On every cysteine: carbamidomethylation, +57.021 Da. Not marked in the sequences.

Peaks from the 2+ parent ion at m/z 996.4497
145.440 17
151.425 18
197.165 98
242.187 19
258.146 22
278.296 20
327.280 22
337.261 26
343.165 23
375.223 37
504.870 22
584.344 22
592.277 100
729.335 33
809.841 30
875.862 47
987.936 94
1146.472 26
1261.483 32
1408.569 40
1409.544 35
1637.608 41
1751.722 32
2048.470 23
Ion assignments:
m/z 375.223: y3 +VEK
m/z 592.277: y5 +GC
m/z 729.335: y6 +H
m/z 1146.472: y9 +EQC
m/z 1261.483: y10 +D
m/z 1408.569: y11 +F
m/z 1637.608: y13 +ND
m/z 875.862: y14 2+ +L
m/z 242.187: b2 +KI
m/z 584.344: b5 +LND
m/z 258.146: y2-H2O
m/z 337.261: b3-H2O
m/z 327.280: a3
m/z 987.936: parent-NH3 2+
Peptide: KILNDFDEQCHGCVEK
P(correct): 99%
Could also be: nothing close
PTMs: only the fixed ones; Formula: C83H130N24O29S2; Mass error: -1.4 ppm; Matched intensity: 64%; Cleavages seen: 8 of 15; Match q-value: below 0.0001; Source protein: Mesencephalic astrocyte-derived neurotrophic factor homolog (NEMVEDRAFT_v1g84327, A7RKA3); Residues: 30-45; Neutral mass: 1990.885 Da; Stretches of unproven order: K1-I2, N4-D5, E8-C10, G12-C13, V14-K16

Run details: Sampled organism(s): Nematostella vectensis. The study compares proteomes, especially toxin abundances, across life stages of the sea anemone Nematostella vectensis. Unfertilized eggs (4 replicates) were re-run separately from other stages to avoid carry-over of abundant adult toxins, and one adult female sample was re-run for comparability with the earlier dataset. Peptides were produced with trypsin as the protease. The instrument was Q Exactive, and the fragmentation method was HCD.